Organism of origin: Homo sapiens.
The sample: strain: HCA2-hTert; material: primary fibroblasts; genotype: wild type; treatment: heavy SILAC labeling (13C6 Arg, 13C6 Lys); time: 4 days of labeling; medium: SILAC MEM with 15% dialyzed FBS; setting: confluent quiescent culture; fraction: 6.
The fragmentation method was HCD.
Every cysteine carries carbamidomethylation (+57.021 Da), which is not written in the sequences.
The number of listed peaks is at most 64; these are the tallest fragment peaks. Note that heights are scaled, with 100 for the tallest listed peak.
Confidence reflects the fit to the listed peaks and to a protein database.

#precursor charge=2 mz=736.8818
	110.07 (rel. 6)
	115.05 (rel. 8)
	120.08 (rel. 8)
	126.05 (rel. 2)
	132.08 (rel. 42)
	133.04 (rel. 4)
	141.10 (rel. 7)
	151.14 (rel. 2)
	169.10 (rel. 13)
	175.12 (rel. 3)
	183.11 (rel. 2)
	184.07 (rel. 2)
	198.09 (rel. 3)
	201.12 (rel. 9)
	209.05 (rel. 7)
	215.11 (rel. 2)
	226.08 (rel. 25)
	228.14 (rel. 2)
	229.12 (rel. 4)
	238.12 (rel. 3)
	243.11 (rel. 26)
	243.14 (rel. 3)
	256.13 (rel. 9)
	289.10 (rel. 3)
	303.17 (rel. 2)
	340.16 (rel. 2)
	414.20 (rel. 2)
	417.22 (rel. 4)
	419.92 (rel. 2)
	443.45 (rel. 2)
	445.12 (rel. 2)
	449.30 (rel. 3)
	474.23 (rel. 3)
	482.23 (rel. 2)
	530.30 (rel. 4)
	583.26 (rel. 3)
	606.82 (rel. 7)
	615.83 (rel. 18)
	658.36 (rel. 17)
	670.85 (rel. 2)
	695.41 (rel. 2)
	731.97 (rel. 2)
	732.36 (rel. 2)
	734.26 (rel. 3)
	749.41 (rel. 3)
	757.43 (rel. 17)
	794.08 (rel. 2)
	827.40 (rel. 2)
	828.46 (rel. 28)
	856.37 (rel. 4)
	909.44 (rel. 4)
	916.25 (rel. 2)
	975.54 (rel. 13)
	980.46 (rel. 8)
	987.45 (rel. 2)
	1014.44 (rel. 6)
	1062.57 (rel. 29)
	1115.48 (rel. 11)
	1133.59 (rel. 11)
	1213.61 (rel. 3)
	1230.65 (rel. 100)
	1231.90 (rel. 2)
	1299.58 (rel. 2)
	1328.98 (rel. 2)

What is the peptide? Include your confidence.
{"NQPASFAVQLNGAR": "firm"}

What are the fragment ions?
immonium F = 120.08, int. PA-CO = 141.10, int. PA = 169.10, y1 = 175.12, a2 = 215.11, b2-NH3 = 226.08, int. VQ = 228.14, int. PAS-H2O = 238.12, b2 = 243.11, int. PAS = 256.13, y3 = 303.17, b3 = 340.16, y4 = 417.22, int. PASFA = 474.23, y5 = 530.30, y12-H2O^2+ = 606.82, y12^2+ = 615.83, y6 = 658.36, y13-H2O^2+ = 670.85, y7 = 757.43, y8 = 828.46, y9 = 975.54, y10 = 1062.57, y11 = 1133.59, y12-NH3 = 1213.61, y12 = 1230.65

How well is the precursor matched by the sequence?
The calculated value is m/z 736.8839, and the resulting error is -2.8 ppm.

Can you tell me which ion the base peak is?
The peak at m/z 1230.65 is assigned to y12, which represents the last 12 residues (PASFAVQLNGAR), charge 1+.

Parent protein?
Filamin-C (FLNC, Q14315), residues 2424 to 2437.

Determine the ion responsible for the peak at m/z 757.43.
m/z 757.43 = y7; the last 7 residues (VQLNGAR), charge 1+.